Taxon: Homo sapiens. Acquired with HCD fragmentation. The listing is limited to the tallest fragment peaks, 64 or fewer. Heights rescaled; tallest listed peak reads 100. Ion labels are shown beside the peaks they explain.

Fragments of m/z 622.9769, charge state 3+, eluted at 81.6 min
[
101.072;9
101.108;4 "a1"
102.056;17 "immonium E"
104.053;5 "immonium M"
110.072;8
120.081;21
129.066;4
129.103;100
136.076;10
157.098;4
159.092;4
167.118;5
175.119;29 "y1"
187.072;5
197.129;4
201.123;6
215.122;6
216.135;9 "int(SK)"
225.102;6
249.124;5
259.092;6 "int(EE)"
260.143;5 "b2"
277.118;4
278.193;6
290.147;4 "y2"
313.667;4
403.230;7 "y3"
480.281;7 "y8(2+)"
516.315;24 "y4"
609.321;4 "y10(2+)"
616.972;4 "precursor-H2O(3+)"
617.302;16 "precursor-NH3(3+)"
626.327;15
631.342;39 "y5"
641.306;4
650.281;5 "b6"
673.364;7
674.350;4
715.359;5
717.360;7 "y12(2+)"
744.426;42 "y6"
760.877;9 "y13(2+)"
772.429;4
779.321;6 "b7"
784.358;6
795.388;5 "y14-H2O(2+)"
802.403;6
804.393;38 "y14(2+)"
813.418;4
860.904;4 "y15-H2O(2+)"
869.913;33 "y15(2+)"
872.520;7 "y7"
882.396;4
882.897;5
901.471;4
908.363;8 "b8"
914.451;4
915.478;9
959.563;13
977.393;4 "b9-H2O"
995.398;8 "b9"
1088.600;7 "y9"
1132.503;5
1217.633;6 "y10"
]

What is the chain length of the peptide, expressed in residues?
It contains 16 residues.

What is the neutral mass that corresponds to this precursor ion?
Computed: 1865.909 Da. Method: (m/z − 1.00728) × 3.

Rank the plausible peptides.
- KMSSSEEESKIDLLDR | 99%